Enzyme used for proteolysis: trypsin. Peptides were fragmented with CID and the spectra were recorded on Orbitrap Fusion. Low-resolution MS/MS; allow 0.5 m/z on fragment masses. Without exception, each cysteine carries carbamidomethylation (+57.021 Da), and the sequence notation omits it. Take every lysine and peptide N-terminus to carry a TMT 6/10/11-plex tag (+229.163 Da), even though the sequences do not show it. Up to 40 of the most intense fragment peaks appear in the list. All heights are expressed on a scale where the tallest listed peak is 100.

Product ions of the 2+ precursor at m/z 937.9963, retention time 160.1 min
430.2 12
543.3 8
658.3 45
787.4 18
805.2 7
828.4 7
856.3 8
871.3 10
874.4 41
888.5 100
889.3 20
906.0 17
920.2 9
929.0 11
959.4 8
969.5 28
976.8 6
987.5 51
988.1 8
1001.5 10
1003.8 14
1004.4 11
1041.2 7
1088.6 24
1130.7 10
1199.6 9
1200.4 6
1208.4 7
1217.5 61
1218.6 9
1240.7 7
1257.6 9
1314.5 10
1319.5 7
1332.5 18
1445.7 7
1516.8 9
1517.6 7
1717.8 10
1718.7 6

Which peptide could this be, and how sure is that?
{"EALDESIPPVSFWR": "very high, 99%"}

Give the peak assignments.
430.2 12 b(2)
543.3 8 b(3)
658.3 45 b(4)
787.4 18 b(5)
805.2 7 none
828.4 7 none
856.3 8 b(6)-18
871.3 10 y(7)-17
874.4 41 b(6)
888.5 100 y(7)
889.3 20 y(7) iso1
906.0 17 none
920.2 9 none
929.0 11 prec-18(2+)
959.4 8 a(7)
969.5 28 b(7)-18
976.8 6 none
987.5 51 b(7)
988.1 8 none
1001.5 10 y(8)
1003.8 14 none
1004.4 11 none
1041.2 7 none
1088.6 24 y(9)
1130.7 10 none
1199.6 9 y(10)-18
1200.4 6 none
1208.4 7 none
1217.5 61 y(10)
1218.6 9 y(10) iso1
1240.7 7 none
1257.6 9 none
1314.5 10 none
1319.5 7 none
1332.5 18 y(11)
1445.7 7 y(12)
1516.8 9 y(13)
1517.6 7 y(13) iso1
1717.8 10 none
1718.7 6 none